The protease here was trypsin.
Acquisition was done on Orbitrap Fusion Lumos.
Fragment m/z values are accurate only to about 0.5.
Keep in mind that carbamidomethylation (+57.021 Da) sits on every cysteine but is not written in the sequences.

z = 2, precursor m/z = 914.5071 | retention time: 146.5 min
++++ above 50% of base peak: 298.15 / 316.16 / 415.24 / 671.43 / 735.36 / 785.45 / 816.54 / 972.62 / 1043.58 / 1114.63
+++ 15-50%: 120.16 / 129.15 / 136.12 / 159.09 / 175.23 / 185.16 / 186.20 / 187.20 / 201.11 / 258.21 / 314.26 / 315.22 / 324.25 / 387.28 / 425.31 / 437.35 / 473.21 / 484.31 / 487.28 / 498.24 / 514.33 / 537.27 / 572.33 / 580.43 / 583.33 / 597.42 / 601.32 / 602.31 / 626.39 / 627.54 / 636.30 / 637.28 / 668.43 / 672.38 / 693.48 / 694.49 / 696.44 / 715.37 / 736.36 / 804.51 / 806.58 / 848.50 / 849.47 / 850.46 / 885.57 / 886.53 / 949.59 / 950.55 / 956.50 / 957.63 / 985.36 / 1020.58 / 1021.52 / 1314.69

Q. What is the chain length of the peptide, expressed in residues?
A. 18 amino acid residues.

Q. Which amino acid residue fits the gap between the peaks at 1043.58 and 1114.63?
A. The distance between the peaks is 71.05, which fits the residue mass of alanine (A), 71.04.

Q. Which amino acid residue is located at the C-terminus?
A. Residue: arginine (R).

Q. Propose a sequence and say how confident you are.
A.
1. DSLVVSIAAGVTLDQLAR, confident, 99%

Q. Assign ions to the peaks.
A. y1 = 175.23, b2-H2O = 185.16, b3-H2O = 298.15, b3 = 316.16, a4 = 387.28, b4 = 415.24, y4 = 487.28, b5 = 514.33, b6-H2O = 583.33, b6 = 601.32, y5 = 602.31, b7-H2O = 696.44, y6 = 715.37, b8 = 785.45, y16-H2O++ = 804.51, y7 = 816.54, y9 = 972.62, y10 = 1043.58, y11 = 1114.63, y13 = 1314.69

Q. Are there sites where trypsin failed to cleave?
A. No site was missed.

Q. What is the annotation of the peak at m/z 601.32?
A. The ion b6 accounts for m/z 601.32: the first 6 residues (DSLVVS), charge 1+.

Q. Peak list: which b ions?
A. b3, b4, b5, b6 and b8.

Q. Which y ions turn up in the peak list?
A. y1, y4, y5, y6, y7, y9, y10, y11 and y13.